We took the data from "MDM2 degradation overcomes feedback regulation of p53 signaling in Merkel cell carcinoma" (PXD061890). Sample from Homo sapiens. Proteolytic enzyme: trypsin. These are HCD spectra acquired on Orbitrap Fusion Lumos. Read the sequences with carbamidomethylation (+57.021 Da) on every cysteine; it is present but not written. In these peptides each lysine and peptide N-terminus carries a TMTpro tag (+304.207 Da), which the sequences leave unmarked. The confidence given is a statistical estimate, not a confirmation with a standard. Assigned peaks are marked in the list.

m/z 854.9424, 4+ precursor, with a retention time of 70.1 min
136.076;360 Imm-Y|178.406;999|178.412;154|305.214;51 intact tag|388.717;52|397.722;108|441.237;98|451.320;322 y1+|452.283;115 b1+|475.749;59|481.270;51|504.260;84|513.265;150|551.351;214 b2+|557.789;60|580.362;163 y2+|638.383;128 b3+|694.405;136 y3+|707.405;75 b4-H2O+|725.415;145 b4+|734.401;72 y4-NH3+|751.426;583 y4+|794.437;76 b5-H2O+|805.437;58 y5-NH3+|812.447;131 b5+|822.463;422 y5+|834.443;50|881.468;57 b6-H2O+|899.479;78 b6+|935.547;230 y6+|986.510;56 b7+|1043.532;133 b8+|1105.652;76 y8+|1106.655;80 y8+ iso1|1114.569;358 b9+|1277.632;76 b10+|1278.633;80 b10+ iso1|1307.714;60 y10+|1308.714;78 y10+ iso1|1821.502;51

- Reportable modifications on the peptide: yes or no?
  No, nothing to report.

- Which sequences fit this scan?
  FVSSSSSGAYGGGYGGVLTASDGLLAGNEK - near certain

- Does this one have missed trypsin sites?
  None were missed.